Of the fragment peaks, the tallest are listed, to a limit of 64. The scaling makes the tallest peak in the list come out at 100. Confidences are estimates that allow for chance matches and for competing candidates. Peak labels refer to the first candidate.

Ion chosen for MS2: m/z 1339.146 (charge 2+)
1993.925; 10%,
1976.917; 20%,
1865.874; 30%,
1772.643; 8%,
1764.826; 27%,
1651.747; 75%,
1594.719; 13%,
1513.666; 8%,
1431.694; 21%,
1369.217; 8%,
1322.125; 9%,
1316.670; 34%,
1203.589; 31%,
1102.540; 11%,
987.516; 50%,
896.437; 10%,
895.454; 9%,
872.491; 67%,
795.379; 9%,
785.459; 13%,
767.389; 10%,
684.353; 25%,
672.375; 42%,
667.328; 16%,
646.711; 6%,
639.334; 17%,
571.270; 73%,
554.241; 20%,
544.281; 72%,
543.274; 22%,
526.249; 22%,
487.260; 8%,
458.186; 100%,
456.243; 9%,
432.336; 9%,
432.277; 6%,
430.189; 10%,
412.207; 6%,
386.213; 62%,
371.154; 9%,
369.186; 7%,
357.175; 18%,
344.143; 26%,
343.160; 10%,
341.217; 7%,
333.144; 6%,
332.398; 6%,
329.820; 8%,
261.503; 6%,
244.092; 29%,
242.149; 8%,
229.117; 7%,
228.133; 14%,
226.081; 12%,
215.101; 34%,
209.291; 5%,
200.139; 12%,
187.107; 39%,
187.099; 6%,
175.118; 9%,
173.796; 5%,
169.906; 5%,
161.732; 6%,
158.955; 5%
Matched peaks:
m/z 175.118: y1
m/z 386.213: y3
m/z 487.260: y4
m/z 544.281: y5
m/z 672.375: y6
m/z 785.459: y7
m/z 872.491: y8
m/z 987.516: y9
m/z 1102.540: y10
m/z 1203.589: y11
m/z 1316.670: y12
m/z 1431.694: y13
m/z 1594.719: y14
m/z 1651.747: y15
m/z 1764.826: y16
m/z 1865.874: y17
m/z 1993.925: y18
m/z 215.101: b2
m/z 344.143: b3
m/z 458.186: b4
m/z 571.270: b5
m/z 684.353: b6
m/z 369.186: y3-NH3
m/z 1976.917: y18-NH3
m/z 554.241: b5-NH3
m/z 667.328: b6-NH3
m/z 795.379: b7-NH3
m/z 895.454: b8-H2O
m/z 896.437: b8-NH3
m/z 187.107: a2
m/z 430.189: a4
m/z 543.274: a5
m/z 200.139: internal NI-CO
m/z 226.081: internal EN-H2O
m/z 228.133: internal NI
m/z 229.117: internal VE
m/z 242.149: internal LQ
m/z 244.092: internal EN
m/z 341.217: internal NIL
m/z 343.160: internal VEN
m/z 357.175: internal ENI
m/z 456.243: internal VENI
First choice: DVENILQTLGM[+31.9898]DLTDDSIKGTPNR (0.90)
Mods: dioxidation on M11
Calculated mass: 2676.2912 Da
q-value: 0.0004
Protein's organism: Flavobacterium johnsoniae
Observed mass: 2676.277 Da
Order not shown by the fragments: D1-V2, P22-N23

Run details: The sample comes from Flavobacterium johnsoniae UW101. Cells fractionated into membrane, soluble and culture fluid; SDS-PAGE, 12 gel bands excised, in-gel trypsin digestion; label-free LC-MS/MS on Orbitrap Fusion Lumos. Conditions of this sample: strain: UW101; material: soluble fraction; extract: SDS-PAGE gel bands, trypsin digest. Cleavage enzyme: trypsin. The data come from Orbitrap Fusion Lumos.